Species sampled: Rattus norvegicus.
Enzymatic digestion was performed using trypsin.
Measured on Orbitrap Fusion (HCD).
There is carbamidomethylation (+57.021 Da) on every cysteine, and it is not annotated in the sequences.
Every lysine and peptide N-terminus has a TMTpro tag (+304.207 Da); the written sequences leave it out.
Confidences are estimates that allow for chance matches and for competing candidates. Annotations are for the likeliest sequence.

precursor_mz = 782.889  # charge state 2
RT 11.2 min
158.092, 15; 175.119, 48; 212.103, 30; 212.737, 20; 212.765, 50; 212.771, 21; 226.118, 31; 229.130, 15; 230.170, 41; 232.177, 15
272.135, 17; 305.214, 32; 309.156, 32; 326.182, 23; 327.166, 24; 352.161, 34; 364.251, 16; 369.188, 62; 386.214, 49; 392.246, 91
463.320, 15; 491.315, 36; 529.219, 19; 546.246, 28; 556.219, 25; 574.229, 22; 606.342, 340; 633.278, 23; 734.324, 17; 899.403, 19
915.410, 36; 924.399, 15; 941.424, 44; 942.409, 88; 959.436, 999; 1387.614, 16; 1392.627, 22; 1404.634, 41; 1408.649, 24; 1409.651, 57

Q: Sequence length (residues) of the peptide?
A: Residue count: 11.

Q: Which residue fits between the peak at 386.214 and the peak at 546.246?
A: Taking the difference yields 160.032, in agreement with cysteine (C) with carbamidomethylation, residue mass 160.031.

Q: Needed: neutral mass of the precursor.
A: Subtract 1.00728 from the m/z and multiply the result by 2: 1563.763 Da.

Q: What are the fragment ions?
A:
mz,ion
175.119,y1
386.214,y3
546.246,y4
633.278,y5
734.324,y6
959.436,y8
392.246,b1
491.315,b2
606.342,b3
158.092,y1-NH3
272.135,y2-NH3
369.188,y3-NH3
529.219,y4-NH3
941.424,y8-H2O
942.409,y8-NH3
364.251,a1
463.320,a2
212.103,internal PN
226.118,internal PQ
309.156,internal PQT-H2O
327.166,internal PQT
574.229,internal PQTSC
305.214,intact tag

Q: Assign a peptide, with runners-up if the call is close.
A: SVDPQTSCPNR
Assignment confidence: 99%

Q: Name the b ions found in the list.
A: b1, b2 and b3.

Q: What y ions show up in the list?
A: y1, y3, y4, y5, y6 and y8.